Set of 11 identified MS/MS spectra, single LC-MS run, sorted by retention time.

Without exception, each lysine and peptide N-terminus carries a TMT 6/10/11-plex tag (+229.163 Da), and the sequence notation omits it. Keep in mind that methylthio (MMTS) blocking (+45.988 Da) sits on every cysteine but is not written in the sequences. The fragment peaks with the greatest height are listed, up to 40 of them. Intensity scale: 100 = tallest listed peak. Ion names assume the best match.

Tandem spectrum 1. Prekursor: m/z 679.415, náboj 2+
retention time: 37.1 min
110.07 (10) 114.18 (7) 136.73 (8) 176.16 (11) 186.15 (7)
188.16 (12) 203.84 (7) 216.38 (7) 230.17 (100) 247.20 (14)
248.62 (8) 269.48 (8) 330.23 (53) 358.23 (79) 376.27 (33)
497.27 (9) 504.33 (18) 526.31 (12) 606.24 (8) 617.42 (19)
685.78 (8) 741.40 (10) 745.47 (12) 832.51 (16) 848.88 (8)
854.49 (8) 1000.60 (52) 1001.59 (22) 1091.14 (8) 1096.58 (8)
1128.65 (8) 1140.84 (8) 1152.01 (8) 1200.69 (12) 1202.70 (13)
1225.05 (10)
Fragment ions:
- 376.27: y1
- 504.33: y2
- 617.42: y3
- 745.47: y4
- 832.51: y5
- 1000.60: y7
- 358.23: b1
- 526.31: b3
- 741.40: b5
- 854.49: b6
- 330.23: a1
- 497.27: internal PASQL
- 230.17: cleaved tag
Peptide: QPASQLQK
Confidence in the match: 0.99

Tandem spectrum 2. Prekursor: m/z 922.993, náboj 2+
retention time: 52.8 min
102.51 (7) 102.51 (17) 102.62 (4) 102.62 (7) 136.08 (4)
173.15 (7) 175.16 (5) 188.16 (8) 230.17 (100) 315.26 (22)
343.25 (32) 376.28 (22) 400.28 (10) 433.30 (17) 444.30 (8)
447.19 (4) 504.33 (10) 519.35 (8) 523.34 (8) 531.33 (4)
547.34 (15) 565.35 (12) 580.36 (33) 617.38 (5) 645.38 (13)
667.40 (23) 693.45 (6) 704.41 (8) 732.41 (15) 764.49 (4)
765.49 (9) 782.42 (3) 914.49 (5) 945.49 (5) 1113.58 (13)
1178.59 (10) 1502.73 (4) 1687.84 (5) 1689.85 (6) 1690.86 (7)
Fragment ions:
- 376.28: y1
- 433.30: y2
- 504.33: y3
- 667.40: y4
- 782.42: y5
- 945.49: y6
- 1113.58: y8
- 1502.73: y12
- 343.25: b1
- 444.30: b2
- 531.33: b3
- 645.38: b4
- 732.41: b5
- 1178.59: b9
- 315.26: a1
- 617.38: a4
- 704.41: a5
- 914.49: p-NH3^2+
- 447.19: internal PAYD
- 136.08: immonium Y
- 230.17: cleaved tag
Peptide: LTSNSPAYDYAGK
Confidence in the match: 0.99

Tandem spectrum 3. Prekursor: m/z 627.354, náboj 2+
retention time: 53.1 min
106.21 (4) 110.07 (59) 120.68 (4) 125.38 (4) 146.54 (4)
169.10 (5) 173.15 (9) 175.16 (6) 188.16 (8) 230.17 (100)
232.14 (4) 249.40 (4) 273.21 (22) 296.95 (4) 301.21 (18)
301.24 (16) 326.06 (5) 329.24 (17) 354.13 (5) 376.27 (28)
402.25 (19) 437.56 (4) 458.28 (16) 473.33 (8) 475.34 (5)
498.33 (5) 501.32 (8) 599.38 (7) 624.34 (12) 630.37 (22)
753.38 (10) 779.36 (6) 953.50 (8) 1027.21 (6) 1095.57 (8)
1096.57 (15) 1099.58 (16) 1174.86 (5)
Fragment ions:
- 376.27: y1
- 475.34: y2
- 624.34: y3
- 753.38: y4
- 953.50: y6
- 301.21: b1
- 402.25: b2
- 501.32: b3
- 630.37: b4
- 779.36: b5
- 273.21: a1
- 473.33: a3
- 230.17: cleaved tag
Peptide: ATVECVK
Confidence in the match: 0.99

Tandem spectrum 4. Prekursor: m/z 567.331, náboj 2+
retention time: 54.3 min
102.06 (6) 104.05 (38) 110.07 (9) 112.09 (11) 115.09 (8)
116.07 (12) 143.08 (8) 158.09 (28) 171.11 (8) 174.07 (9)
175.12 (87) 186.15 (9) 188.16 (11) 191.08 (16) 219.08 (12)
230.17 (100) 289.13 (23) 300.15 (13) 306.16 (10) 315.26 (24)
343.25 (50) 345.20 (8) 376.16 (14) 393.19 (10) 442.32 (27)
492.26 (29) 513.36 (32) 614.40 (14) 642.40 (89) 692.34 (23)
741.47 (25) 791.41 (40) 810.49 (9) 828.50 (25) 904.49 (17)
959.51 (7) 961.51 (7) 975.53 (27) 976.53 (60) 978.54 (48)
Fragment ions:
- 175.12: y1
- 306.16: y2
- 393.19: y3
- 492.26: y4
- 692.34: y6
- 791.41: y7
- 343.25: b1
- 442.32: b2
- 513.36: b3
- 642.40: b4
- 741.47: b5
- 828.50: b6
- 158.09: y1-NH3
- 289.13: y2-NH3
- 376.16: y3-NH3
- 810.49: b6-H2O
- 315.26: a1
- 614.40: a4
- 171.11: internal VA
- 191.08: internal SM-CO
- 219.08: internal SM
- 300.15: internal VAE
- 102.06: immonium E
- 104.05: immonium M
- 112.09: immonium R-NH3
- 230.17: cleaved tag
Peptide: LVAEVSMR
Confidence in the match: 0.99

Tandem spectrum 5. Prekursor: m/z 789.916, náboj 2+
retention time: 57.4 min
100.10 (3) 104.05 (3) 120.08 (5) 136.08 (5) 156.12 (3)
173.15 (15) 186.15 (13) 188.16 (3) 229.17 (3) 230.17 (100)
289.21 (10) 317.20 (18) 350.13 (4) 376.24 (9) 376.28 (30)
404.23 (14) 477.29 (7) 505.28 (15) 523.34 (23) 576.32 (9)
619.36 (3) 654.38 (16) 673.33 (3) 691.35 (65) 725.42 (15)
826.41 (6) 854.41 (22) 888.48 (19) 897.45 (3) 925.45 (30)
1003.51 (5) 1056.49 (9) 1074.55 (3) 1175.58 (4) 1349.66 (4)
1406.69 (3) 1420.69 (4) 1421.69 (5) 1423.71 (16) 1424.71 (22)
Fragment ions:
- 376.28: y1
- 523.34: y2
- 654.38: y3
- 725.42: y4
- 888.48: y5
- 1003.51: y6
- 1074.55: y7
- 317.20: b1
- 404.23: b2
- 505.28: b3
- 576.32: b4
- 691.35: b5
- 854.41: b6
- 925.45: b7
- 1056.49: b8
- 673.33: b5-H2O
- 289.21: a1
- 376.24: a2
- 477.29: a3
- 826.41: a6
- 897.45: a7
- 350.13: internal ADY
- 104.05: immonium M
- 120.08: immonium F
- 136.08: immonium Y
- 230.17: cleaved tag
Peptide: SSTADYAMFK
Confidence in the match: 0.99

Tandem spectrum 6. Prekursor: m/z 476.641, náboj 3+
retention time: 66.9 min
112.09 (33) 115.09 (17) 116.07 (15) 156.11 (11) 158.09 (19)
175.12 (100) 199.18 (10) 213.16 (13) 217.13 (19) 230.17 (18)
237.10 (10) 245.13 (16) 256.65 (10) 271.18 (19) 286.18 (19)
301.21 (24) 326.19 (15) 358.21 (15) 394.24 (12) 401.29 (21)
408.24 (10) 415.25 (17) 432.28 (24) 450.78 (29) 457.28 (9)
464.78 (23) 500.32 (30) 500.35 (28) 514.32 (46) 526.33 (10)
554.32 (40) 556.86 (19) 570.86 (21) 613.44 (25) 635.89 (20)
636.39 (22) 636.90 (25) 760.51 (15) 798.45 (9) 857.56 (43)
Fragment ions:
- 175.12: y1
- 401.29: y3
- 500.35: y4
- 613.44: y5
- 760.51: y6
- 857.56: y7
- 301.21: b1
- 415.25: b2
- 286.18: b3^2+
- 408.24: b5^2+
- 464.78: b6^2+
- 514.32: b7^2+
- 570.86: b8^2+
- 158.09: y1-NH3
- 271.18: y2-NH3
- 554.32: b3-NH3
- 326.19: b4-NH3^2+
- 798.45: b5-NH3
- 213.16: internal LV
- 217.13: internal PF-CO
- 245.13: internal PF
- 358.21: internal PFL
- 457.28: internal PFLV
- 112.09: immonium R-NH3
- 230.17: cleaved tag
Peptide: ANRPFLVLIR
Confidence in the match: 0.99

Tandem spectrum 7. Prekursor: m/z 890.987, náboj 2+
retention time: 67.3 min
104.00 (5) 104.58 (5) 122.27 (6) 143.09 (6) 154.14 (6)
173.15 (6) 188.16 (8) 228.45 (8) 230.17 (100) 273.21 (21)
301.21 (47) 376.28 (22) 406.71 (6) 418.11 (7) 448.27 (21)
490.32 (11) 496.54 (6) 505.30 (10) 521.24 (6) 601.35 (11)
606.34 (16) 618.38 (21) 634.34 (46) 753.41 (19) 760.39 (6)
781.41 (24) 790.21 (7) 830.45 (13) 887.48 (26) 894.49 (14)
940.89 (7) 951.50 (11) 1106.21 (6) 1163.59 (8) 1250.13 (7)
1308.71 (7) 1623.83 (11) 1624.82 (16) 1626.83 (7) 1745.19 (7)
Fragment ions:
- 376.28: y1
- 490.32: y2
- 618.38: y3
- 830.45: y5
- 887.48: y6
- 301.21: b1
- 448.27: b2
- 505.30: b3
- 634.34: b4
- 781.41: b5
- 894.49: b6
- 951.50: b7
- 1163.59: b9
- 601.35: y3-NH3
- 273.21: a1
- 606.34: a4
- 753.41: a5
- 230.17: cleaved tag
Peptide: AFGEFLGPDQNK
Confidence in the match: 0.99

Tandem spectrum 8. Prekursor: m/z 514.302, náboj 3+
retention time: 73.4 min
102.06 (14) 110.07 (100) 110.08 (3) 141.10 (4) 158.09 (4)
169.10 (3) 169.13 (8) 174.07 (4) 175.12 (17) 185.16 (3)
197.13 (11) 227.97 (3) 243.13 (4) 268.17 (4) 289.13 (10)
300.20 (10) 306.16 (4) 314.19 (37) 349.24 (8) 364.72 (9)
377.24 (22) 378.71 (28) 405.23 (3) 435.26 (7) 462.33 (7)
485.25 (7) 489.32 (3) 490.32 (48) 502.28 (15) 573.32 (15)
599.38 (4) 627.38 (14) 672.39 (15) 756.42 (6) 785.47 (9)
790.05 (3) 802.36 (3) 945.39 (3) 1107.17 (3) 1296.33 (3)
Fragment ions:
- 175.12: y1
- 306.16: y2
- 405.23: y3
- 502.28: y4
- 573.32: y5
- 672.39: y6
- 785.47: y7
- 377.24: b1
- 490.32: b2
- 627.38: b3
- 314.19: b3^2+
- 756.42: b4
- 378.71: b4^2+
- 435.26: b5^2+
- 158.09: y1-NH3
- 289.13: y2-NH3
- 485.25: y4-NH3
- 243.13: y4-NH3^2+
- 349.24: a1
- 462.33: a2
- 599.38: a3
- 141.10: internal AP-CO
- 169.10: internal AP
- 169.13: internal PV-CO
- 197.13: internal PV
- 268.17: internal VAP
- 102.06: immonium E
- 110.07: immonium H
Peptide: FLHELVAPVMR
Confidence in the match: 0.99

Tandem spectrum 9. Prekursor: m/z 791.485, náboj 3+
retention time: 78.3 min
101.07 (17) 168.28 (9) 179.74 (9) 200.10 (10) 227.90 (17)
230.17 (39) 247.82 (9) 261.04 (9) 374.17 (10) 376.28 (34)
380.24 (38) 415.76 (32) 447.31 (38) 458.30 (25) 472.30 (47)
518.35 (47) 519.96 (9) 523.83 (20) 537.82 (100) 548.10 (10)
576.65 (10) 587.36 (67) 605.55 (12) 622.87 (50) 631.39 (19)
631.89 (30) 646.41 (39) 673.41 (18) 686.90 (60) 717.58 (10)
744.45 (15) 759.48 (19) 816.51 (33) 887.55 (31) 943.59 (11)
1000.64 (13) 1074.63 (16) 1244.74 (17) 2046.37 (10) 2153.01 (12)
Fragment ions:
- 376.28: y1
- 447.31: y2
- 518.35: y3
- 646.41: y4
- 816.51: y6
- 887.55: y7
- 1000.64: y8
- 759.48: b3
- 380.24: b3^2+
- 415.76: b4^2+
- 943.59: b5
- 472.30: b5^2+
- 1074.63: b6
- 537.82: b6^2+
- 587.36: b7^2+
- 1244.74: b8
- 622.87: b8^2+
- 686.90: b9^2+
- 200.10: internal AQ
- 101.07: immonium Q
- 230.17: cleaved tag
Peptide: KGDALMVAQLAGIQAAK
Confidence in the match: 0.99

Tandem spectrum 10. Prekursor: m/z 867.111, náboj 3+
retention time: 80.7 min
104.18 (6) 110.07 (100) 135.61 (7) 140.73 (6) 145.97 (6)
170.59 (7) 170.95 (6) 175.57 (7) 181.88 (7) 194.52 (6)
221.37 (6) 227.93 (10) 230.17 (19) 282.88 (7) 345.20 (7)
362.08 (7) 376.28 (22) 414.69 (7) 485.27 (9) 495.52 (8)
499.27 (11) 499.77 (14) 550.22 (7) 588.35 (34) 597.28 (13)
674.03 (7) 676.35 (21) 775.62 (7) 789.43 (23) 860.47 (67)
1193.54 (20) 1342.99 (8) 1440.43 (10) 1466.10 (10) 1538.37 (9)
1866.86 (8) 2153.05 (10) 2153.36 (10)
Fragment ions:
- 376.28: y1
- 588.35: y3
- 1193.54: y8
- 597.28: y8^2+
- 345.20: b1
- 676.35: b4
- 789.43: b5
- 860.47: b6
- 499.27: b7^2+
- 362.08: internal PDC
- 110.07: immonium H
- 230.17: cleaved tag
- 499.77: b7^2+ 13C
Peptide: DSPFIAHIQPAPPDCFPDK
Confidence in the match: 0.90

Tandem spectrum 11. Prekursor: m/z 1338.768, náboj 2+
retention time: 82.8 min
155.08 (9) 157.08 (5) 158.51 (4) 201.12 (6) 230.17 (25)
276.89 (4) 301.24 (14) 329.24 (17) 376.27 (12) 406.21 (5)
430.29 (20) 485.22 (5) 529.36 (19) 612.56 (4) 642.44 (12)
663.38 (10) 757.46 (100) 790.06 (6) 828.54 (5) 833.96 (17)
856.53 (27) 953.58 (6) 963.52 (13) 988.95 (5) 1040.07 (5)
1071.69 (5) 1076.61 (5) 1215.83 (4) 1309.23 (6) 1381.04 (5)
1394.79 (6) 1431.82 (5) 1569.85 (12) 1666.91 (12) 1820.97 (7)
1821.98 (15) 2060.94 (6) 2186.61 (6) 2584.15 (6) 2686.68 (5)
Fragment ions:
- 376.27: y1
- 663.38: y4
- 963.52: y7
- 1076.61: y8
- 1569.85: y13
- 1666.91: y14
- 833.96: y14^2+
- 1820.97: y16
- 329.24: b1
- 430.29: b2
- 529.36: b3
- 642.44: b4
- 757.46: b5
- 856.53: b6
- 953.58: b7
- 301.24: a1
- 828.54: a6
- 155.08: internal PG
- 201.12: internal TV
- 406.21: internal PGPPG
- 230.17: cleaved tag
Peptide: VTVLDVPGPPGPIEISNVSAEK
Confidence in the match: 0.99

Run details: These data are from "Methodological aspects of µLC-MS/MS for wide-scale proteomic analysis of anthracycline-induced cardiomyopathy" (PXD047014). The sample was taken from Oryctolagus cuniculus. Conditions of this sample: strain: New Zealand White; material: left ventricular myocardium; tmt channels: daunorubicin-treated and saline control, 3 animals each. Enzyme: trypsin. For these measurements the instrument was Q Exactive and fragmentation was done by HCD.